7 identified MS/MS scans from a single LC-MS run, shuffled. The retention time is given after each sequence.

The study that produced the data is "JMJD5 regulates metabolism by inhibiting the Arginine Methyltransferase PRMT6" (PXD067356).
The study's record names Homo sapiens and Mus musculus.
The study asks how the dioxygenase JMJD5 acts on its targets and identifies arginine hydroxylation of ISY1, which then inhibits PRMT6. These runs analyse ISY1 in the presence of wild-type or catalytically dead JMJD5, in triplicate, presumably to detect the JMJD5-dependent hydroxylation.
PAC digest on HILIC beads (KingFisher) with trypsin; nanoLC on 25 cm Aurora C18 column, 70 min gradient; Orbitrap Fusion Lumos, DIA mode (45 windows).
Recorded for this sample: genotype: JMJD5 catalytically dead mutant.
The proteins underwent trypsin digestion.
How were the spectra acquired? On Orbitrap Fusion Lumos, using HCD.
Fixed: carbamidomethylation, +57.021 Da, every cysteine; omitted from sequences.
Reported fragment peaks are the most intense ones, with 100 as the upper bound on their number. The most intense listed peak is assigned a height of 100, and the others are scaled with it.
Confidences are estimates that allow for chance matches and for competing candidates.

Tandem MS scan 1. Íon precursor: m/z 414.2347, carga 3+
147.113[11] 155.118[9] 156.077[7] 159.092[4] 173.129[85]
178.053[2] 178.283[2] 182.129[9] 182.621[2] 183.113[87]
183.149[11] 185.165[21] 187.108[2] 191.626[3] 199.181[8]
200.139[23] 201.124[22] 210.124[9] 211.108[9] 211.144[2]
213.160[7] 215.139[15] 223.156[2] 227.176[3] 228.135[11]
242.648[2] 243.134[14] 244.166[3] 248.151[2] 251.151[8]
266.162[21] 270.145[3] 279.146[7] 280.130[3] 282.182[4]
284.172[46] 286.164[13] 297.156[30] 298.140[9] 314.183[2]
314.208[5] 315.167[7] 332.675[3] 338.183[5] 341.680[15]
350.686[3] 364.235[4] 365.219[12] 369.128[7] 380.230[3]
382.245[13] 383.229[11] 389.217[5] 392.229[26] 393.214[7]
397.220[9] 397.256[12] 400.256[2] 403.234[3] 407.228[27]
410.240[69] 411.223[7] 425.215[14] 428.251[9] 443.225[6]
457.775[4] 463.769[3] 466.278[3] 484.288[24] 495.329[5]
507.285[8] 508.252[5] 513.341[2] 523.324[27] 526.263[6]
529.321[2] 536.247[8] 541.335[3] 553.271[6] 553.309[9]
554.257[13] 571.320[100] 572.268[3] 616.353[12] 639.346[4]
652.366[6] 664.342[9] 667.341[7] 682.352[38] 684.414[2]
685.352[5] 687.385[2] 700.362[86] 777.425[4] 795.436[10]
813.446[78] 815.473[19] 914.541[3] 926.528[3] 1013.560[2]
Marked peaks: 147.113 is y1 +K; 284.172 is y2 +H; 397.256 is y3 +L; 484.288 is y4 +S; 242.648 is y4++; 571.320 is y5 +S; 286.164 is y5++; 700.362 is y6 +E; 350.686 is y6++; 813.446 is y7 +L; 407.228 is y7++; 926.528 is y8 +I; 463.769 is y8++; 1013.560 is y9 +S; 507.285 is y9++; 228.135 is b2 +QV; 315.167 is b3 +S; 428.251 is b4 +I; 541.335 is b5 +L; 266.162 is y2-H2O; 380.230 is y3-NH3; 466.278 is y4-H2O; 553.309 is y5-H2O; 682.352 is y6-H2O; 341.680 is y6-H2O++; 795.436 is y7-H2O; 210.124 is b2-H2O; 211.108 is b2-NH3; 297.156 is b3-H2O; 298.140 is b3-NH3; 410.240 is b4-H2O; 411.223 is b4-NH3; 523.324 is b5-H2O; 652.366 is b6-H2O; 200.139 is a2; 400.256 is a4; 513.341 is a5; 173.129 is SI-CO internal; 183.113 is SI-H2O internal; 187.108 is VS internal; 199.181 is IL-CO internal; 201.124 is SI internal; 215.139 is LE-CO internal; 223.156 is LH-CO internal; 227.176 is IL internal; 243.134 is LE internal; 251.151 is LH internal; 314.208 is SIL internal; 338.183 is SLH internal; 425.215 is SSLH internal
Rank 1: QVSILESSLHK - 99%
RT: 30.2 min

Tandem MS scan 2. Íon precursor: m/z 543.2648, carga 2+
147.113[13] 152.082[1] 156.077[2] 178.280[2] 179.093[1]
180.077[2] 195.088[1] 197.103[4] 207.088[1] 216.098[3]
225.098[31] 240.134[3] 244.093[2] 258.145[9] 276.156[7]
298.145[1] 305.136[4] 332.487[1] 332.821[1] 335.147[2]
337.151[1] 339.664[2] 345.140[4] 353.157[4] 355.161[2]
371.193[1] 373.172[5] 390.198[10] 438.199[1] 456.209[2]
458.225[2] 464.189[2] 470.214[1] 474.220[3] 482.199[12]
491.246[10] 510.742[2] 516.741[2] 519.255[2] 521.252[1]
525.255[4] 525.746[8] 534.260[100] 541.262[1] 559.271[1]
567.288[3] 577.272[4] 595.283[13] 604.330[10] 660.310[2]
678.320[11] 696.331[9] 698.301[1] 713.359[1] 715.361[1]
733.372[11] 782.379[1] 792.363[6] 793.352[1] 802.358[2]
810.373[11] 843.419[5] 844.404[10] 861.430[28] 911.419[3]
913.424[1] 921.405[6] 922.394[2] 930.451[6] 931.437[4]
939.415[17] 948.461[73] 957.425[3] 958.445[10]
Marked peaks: 147.113 is y1 +K; 276.156 is y2 +E; 390.198 is y3 +N; 491.246 is y4 +T; 604.330 is y5 +L; 733.372 is y6 +E; 861.430 is y7 +Q; 948.461 is y8 +S; 225.098 is b2 +HS; 353.157 is b3 +Q; 482.199 is b4 +E; 595.283 is b5 +L; 298.145 is b5++; 696.331 is b6 +T; 810.373 is b7 +N; 939.415 is b8 +E; 470.214 is b8++; 258.145 is y2-H2O; 373.172 is y3-NH3; 474.220 is y4-NH3; 715.361 is y6-H2O; 843.419 is y7-H2O; 844.404 is y7-NH3; 930.451 is y8-H2O; 931.437 is y8-NH3; 207.088 is b2-H2O; 335.147 is b3-H2O; 464.189 is b4-H2O; 577.272 is b5-H2O; 678.320 is b6-H2O; 339.664 is b6-H2O++; 792.363 is b7-H2O; 793.352 is b7-NH3; 921.405 is b8-H2O; 922.394 is b8-NH3; 197.103 is a2; 567.288 is a5; 782.379 is a7; 911.419 is a8; 534.260 is parent-H2O++; 216.098 is SQ internal; 244.093 is NE internal; 345.140 is SQE internal; 371.193 is QEL internal; 458.225 is SQEL internal
Rank 1: HSQELTNEK - 99%
RT: 6.9 min

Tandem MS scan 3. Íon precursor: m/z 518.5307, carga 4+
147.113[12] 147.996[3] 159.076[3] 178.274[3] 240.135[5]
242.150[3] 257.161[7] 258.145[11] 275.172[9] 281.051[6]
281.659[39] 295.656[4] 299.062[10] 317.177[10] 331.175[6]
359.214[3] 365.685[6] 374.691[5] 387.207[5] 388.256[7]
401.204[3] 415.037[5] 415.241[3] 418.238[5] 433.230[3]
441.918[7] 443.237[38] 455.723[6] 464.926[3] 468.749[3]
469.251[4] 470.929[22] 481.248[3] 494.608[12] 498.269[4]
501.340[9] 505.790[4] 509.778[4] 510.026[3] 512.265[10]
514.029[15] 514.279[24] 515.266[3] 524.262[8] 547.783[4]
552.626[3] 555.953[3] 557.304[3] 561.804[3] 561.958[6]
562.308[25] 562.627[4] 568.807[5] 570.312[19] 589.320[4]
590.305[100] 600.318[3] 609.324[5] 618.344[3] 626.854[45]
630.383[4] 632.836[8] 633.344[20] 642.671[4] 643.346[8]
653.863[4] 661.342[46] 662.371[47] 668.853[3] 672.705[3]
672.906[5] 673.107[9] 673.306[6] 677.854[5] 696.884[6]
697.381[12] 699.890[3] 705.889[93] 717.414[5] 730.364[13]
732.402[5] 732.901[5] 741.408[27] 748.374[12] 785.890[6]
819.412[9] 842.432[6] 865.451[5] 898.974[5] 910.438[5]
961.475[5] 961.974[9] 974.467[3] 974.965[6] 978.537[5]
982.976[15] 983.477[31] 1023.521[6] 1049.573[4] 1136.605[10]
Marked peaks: 147.113 is y1 +K; 275.172 is y2 +Q; 388.256 is y3 +L; 501.340 is y4 +L; 630.383 is y5 +E; 717.414 is y6 +S; 359.214 is y6++; 505.790 is y8++ +RH; 570.312 is y9++ +E; 626.854 is y10++ +L; 418.238 is y10+++; 662.371 is y11++ +A; 441.918 is y11+++; 705.889 is y12++ +S; 470.929 is y12+++; 741.408 is y13++ +A; 494.608 is y13+++; 443.237 is b5; 590.305 is b6 +F; 295.656 is b6++; 661.342 is b7 +A; 331.175 is b7++; 748.374 is b8 +S; 374.691 is b8++; 819.412 is b9 +A; 609.324 is b12++ +LER; 677.854 is b13++ +H; 481.248 is b14+++ +S; 785.890 is b15++ +E; 524.262 is b15+++; 842.432 is b16++ +L; 561.958 is b16+++; 898.974 is b17++ +L; 257.161 is y2-H2O; 258.145 is y2-NH3; 561.804 is y9-NH3++; 618.344 is y10-NH3++; 653.863 is y11-NH3++; 696.884 is y12-H2O++; 697.381 is y12-NH3++; 732.402 is y13-H2O++; 732.901 is y13-NH3++; 730.364 is b8-H2O; 365.685 is b8-H2O++; 401.204 is b9-H2O++; 600.318 is b12-H2O++; 668.853 is b13-H2O++; 415.241 is a5; 562.308 is a6; 633.344 is a7; 514.029 is parent-H2O++++; 514.279 is parent-NH3++++; 159.076 is AS internal; 242.150 is LQ internal
Rank 1: TRAGGFASALERHSELLQK - 99%
RT: 31.6 min

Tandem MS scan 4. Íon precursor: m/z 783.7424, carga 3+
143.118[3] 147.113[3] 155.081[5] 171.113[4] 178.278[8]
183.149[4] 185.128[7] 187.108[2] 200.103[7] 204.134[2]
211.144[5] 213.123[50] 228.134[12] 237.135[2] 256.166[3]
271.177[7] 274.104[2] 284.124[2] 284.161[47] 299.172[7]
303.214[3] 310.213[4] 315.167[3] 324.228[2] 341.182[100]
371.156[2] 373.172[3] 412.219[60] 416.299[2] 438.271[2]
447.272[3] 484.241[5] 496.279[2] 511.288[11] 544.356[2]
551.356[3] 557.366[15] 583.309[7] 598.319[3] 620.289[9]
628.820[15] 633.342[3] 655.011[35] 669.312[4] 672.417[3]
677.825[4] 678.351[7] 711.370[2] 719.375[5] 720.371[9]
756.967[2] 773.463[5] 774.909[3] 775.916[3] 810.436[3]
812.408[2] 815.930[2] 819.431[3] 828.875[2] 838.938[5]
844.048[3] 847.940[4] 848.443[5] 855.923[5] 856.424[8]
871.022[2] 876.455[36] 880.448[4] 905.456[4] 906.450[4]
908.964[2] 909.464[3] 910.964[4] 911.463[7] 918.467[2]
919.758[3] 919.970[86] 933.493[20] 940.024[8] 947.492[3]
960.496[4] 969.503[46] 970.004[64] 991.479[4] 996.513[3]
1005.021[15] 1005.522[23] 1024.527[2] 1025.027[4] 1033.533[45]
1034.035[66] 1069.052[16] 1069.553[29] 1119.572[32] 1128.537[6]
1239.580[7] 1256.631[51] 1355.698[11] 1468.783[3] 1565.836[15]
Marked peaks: 147.113 is y1 +K; 303.214 is y2 +R; 416.299 is y3 +L; 544.356 is y4 +Q; 672.417 is y5 +Q; 773.463 is y6 +T; 933.493 is y7 +C; 1119.572 is y8 +W; 1256.631 is y9 +H; 628.820 is y9++; 1355.698 is y10 +V; 678.351 is y10++; 1468.783 is y11 +L; 1565.836 is y12 +P; 847.940 is y13++ +E; 876.455 is y14++ +G; 919.970 is y15++ +S; 969.503 is y16++ +V; 1005.021 is y17++ +A; 1033.533 is y18++ +G; 1069.052 is y19++ +A; 213.123 is b2 +[Acetyl]-AV; 284.161 is b3 +A; 341.182 is b4 +G; 412.219 is b5 +A; 511.288 is b6 +V; 598.319 is b7 +S; 774.909 is y12-NH3++; 838.938 is y13-H2O++; 910.964 is y15-H2O++; 911.463 is y15-NH3++; 960.496 is y16-H2O++; 996.513 is y17-NH3++; 1024.527 is y18-H2O++; 1025.027 is y18-NH3++; 185.128 is a2; 256.166 is a3; 143.118 is VA-CO internal; 171.113 is VA internal; 183.149 is PL-CO internal; 187.108 is VS internal; 200.103 is AGA internal; 211.144 is PL internal; 228.134 is VAG internal; 237.135 is VH internal; 274.104 is SGE internal; 284.124 is GEP internal; 299.172 is VAGA internal; 310.213 is PLV internal; 315.167 is GAVS internal; 371.156 is SGEP internal; 373.172 is VSGE internal; 447.272 is PLVH internal; 848.443 is y13++ isotope; 970.004 is y16++ isotope; 1005.522 is y17++ isotope; 1034.035 is y18++ isotope; 1069.553 is y19++ isotope
Rank 1: [Acetyl]-AVAGAVSGEPLVHWCTQQLRK - 99%
RT: 41.1 min

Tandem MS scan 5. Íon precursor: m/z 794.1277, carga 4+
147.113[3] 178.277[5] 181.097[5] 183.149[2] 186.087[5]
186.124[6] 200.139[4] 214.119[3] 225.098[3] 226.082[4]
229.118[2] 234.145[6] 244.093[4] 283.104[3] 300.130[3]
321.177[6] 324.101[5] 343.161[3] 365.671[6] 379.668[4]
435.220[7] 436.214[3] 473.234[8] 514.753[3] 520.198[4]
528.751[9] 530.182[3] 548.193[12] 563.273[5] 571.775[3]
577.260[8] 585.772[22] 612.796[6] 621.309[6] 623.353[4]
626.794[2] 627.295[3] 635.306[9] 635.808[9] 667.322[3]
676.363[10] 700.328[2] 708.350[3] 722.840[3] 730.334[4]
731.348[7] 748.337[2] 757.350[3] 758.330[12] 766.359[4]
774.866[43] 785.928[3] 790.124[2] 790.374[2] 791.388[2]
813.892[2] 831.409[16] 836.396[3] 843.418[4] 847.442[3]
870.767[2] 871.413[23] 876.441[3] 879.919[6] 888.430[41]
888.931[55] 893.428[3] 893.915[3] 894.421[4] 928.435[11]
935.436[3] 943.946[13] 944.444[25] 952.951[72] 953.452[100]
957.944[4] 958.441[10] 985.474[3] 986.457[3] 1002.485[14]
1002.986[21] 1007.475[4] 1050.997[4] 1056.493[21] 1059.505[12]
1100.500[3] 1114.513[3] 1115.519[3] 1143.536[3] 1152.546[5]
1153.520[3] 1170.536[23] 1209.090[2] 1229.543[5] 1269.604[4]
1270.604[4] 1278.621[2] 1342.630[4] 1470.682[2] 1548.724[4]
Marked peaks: 147.113 is y1 +K; 234.145 is y2 +S; 321.177 is y3 +S; 435.220 is y4 +N; 563.273 is y5 +Q; 676.363 is y6 +I; 791.388 is y7 +D; 667.322 is y11++; 731.348 is y12++ +Q; 1548.724 is y13 +S; 774.866 is y13++; 831.409 is y14++ +I; 888.430 is y15++ +N; 952.951 is y16++ +E; 1002.485 is y17++ +V; 1059.505 is y18++ +N; 324.101 is b2 +YC; 548.193 is b4 +SH; 758.330 is b6 +PL; 379.668 is b6++; 871.413 is b7 +L; 436.214 is b7++; 928.435 is b8 +G; 1056.493 is b9 +Q; 528.751 is b9++; 1170.536 is b10 +N; 585.772 is b10++; 1269.604 is b11 +V; 635.306 is b11++; 1470.682 is b25++; 722.840 is y12-NH3++; 766.359 is y13-NH3++; 879.919 is y15-NH3++; 943.946 is y16-H2O++; 944.444 is y16-NH3++; 1050.997 is y18-NH3++; 1143.536 is y20-NH3++; 530.182 is b4-H2O; 1153.520 is b10-NH3; 577.260 is b10-NH3++; 626.794 is b11-NH3++; 748.337 is b13-NH3++; 520.198 is a4; 730.334 is a6; 843.418 is a7; 186.087 is GQ internal; 186.124 is NV-CO internal; 214.119 is NV internal; 225.098 is SH internal; 226.082 is EN-H2O internal; 229.118 is VE internal; 244.093 is EN internal; 300.130 is GQN internal; 343.161 is NVE internal; 623.353 is PLLGQN internal; 627.295 is b11-NH3++ isotope; 635.808 is b11++ isotope; 888.931 is y15++ isotope; 953.452 is y16++ isotope; 1002.986 is y17++ isotope; 1270.604 is b11 isotope
Rank 1: YCSHPLLGQNVENISQQEREDIQNSSK - 99%
RT: 33.6 min

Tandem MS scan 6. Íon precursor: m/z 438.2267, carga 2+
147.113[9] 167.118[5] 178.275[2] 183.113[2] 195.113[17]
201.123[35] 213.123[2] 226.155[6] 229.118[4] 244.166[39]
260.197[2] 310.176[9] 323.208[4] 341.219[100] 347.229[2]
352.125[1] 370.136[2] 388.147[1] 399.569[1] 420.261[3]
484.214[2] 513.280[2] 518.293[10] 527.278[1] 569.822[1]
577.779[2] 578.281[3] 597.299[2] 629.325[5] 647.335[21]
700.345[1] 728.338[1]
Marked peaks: 147.113 is y1 +K; 260.197 is y2 +L; 347.229 is y3 +S; 518.293 is y5 +GN; 647.335 is y6 +E; 229.118 is b2 +DL; 629.325 is y6-H2O; 201.123 is a2; 388.147 is EGNS internal
Rank 1: DLEGNSLK - 99%
RT: 21.1 min

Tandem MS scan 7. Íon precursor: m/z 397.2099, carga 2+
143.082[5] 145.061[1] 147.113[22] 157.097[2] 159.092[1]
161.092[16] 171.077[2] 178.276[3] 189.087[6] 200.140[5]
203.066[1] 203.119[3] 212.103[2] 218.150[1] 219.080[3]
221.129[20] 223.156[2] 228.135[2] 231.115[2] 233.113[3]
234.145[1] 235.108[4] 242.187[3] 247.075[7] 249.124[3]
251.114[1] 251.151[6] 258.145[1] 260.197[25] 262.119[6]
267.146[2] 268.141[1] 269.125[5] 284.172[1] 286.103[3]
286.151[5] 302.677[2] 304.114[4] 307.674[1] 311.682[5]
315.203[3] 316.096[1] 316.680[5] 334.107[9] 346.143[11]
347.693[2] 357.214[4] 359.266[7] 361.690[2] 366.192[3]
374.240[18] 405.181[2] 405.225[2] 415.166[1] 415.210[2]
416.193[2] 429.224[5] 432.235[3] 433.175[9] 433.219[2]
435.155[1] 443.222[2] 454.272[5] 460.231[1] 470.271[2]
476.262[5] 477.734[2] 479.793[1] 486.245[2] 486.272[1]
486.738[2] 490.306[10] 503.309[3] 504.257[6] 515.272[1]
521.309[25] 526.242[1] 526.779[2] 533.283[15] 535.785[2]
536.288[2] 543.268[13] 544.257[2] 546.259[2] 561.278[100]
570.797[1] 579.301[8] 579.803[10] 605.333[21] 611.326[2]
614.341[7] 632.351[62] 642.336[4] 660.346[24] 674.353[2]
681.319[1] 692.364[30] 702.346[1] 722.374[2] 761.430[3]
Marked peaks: 147.113 is y1 +K; 260.197 is y2 +L; 359.266 is y3 +V; 490.306 is y4 +M; 605.333 is y5 +D; 692.364 is y6 +S; 189.087 is b2 +TS; 304.114 is b3 +D; 435.155 is b4 +M; 242.187 is y2-H2O; 674.353 is y6-H2O; 171.077 is b2-H2O; 286.103 is b3-H2O; 161.092 is a2; 316.096 is SDM-H2O internal; 334.107 is SDM internal; 346.143 is DMV internal; 433.175 is SDMV internal
Rank 1: TSDMVLK - 99%
RT: 22.2 min